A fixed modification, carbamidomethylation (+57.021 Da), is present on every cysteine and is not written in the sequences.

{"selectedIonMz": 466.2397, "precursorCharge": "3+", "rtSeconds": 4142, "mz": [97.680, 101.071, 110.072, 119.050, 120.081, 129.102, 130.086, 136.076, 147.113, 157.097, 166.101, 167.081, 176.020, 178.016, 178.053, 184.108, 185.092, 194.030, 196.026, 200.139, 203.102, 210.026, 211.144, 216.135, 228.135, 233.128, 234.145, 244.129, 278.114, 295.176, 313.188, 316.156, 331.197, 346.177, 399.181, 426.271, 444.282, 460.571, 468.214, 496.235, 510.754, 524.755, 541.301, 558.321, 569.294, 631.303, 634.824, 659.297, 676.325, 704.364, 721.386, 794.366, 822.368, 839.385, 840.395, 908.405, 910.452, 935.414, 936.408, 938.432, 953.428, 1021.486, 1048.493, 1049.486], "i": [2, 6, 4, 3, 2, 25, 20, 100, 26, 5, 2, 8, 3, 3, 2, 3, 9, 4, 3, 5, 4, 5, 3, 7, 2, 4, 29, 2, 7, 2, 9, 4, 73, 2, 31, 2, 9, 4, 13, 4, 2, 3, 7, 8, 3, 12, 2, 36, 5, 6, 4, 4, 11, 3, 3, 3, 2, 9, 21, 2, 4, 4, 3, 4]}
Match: QMRPYYNLPSK 0.99
PTMs: none
Precursor mass error: +0.3 ppm
Cleavages seen: 7 of 10
Source protein: Uncharacterized protein (LtaPh_3535400, A0A640KU25)
Neutral mass: 1395.697 Da
Order not shown by the fragments: M2-Y5
Fragment assignments:
147.113,y1
234.145,y2
331.197,y3
166.101,y3++
444.282,y4
558.321,y5
721.386,y6
634.824,y10++
676.325,b5
839.385,b6
953.428,b7
129.102,y1-H2O
130.086,y1-NH3
216.135,y2-H2O
313.188,y3-H2O
157.097,y3-H2O++
426.271,y4-H2O
541.301,y5-NH3
704.364,y6-NH3
399.181,b3-NH3
496.235,b4-NH3
659.297,b5-NH3
935.414,b7-H2O
936.408,b7-NH3
468.214,b7-H2O++
1048.493,b8-H2O
1049.486,b8-NH3
524.755,b8-H2O++
101.071,a1
167.081,int PS-H2O
185.092,int PS
200.139,int NL-CO
211.144,int LP
228.135,int NL
278.114,int YN
136.076,immonium Y

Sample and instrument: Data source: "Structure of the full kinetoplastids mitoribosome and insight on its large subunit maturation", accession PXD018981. Organisms in this study: Leishmania tarentolae and Trypanosoma cruzi cruzi. The enzyme used for digestion was trypsin. Tandem mass spectra were obtained on Q Exactive.